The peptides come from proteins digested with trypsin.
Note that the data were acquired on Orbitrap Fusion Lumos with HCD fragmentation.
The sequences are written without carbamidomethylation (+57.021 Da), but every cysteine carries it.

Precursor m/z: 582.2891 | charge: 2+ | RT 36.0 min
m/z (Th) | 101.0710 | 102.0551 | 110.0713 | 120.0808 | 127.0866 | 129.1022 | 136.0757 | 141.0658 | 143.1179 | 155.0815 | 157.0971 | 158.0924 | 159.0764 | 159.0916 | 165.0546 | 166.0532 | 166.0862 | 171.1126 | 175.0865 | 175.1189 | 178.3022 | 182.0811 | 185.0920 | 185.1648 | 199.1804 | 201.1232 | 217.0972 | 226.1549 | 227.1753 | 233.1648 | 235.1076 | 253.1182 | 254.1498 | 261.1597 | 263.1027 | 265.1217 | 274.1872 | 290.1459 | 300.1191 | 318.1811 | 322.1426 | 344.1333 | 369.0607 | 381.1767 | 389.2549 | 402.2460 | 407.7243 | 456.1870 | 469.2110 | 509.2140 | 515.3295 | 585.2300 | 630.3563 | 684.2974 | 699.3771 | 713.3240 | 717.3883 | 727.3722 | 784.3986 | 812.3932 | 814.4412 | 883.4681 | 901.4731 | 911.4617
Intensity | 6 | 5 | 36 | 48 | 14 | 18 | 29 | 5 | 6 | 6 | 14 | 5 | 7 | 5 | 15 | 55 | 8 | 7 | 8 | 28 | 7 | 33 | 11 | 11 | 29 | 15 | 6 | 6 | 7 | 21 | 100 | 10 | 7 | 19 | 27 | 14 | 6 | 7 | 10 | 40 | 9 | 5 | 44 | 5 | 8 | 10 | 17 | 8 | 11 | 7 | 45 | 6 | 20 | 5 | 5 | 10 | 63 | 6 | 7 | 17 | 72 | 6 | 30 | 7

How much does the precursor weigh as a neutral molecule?
The neutral mass is 1162.564 Da, from (m/z − 1.00728) × 2.

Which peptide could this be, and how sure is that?
DFSPSDLQVR
Probability correct: 99%

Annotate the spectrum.
* 101.0710 = immonium Q
* 120.0808 = immonium F
* 157.0971 = internal-SP-CO
* 158.0924 = y1-NH3
* 175.1189 = y1
* 185.0920 = internal-SP
* 235.1076 = a2
* 263.1027 = b2
* 274.1872 = y2
* 300.1191 = internal-PSD
* 322.1426 = a3
* 402.2460 = y3
* 407.7243 = y7^2
* 515.3295 = y4
* 630.3563 = y5
* 699.3771 = y6-H2O
* 717.3883 = y6
* 814.4412 = y7
* 883.4681 = y8-H2O
* 901.4731 = y8